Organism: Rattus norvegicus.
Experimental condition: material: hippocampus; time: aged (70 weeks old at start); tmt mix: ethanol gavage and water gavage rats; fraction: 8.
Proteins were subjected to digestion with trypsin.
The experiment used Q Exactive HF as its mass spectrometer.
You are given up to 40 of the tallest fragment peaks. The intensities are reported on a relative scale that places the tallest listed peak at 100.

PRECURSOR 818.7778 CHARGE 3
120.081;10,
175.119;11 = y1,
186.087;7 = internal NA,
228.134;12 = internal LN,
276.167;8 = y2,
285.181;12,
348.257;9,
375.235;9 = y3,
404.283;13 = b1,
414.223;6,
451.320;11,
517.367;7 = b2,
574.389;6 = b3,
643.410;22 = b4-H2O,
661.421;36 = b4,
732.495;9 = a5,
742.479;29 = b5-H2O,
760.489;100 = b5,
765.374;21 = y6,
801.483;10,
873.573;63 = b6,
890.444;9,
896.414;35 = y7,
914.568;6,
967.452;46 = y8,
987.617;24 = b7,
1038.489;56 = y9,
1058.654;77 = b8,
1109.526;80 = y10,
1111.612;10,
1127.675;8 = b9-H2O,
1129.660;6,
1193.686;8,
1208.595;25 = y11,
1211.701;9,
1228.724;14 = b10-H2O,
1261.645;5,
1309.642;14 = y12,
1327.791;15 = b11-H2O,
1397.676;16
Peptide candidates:
1. [TMTpro]-VLGSVLNASTVAAAMC[Carbamidomethyl]MVVTR, 99%
PTMs: a TMTpro tag on the N-terminus and carbamidomethylation on C16; Precursor mass error: -0.5 ppm; Explained intensity: 85%; Bonds covered: 18 of 20; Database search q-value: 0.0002; Neutral mass: 2453.312 Da; Stretches of unproven order: C16-V18